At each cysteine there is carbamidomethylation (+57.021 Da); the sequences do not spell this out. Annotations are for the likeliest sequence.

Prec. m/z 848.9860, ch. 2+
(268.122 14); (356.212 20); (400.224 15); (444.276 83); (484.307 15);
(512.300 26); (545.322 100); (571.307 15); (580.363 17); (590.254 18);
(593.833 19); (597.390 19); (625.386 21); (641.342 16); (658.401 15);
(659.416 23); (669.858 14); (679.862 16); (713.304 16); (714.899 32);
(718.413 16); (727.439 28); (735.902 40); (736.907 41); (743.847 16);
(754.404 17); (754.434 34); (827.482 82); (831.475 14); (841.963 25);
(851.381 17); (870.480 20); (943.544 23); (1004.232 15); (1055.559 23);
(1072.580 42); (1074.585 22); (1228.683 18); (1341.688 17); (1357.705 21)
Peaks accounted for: [(545.322, "y5"), (444.276, "y4"), (1072.580, "y9"), (735.902, "y13(2+)"), (754.434, "b7"), (1055.559, "y9-NH3"), (943.544, "y8"), (1357.705, "y12"), (625.386, "b6"), (356.212, "LLE internal"), (597.390, "a6"), (1228.683, "y11"), (658.401, "y6")]
Suggested sequence: LLLEGVENK[+43.0058]LTPSLK (90%)
Precursor mass error: -11.6 ppm; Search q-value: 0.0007; Observed mass: 1695.957 Da

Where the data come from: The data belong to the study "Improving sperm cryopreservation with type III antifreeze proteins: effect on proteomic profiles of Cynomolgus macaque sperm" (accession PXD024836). Conditions of this sample: organism: Macaca fascicularis; material: sperm. Proteolysis was carried out with trypsin. The instrument was timsTOF Pro.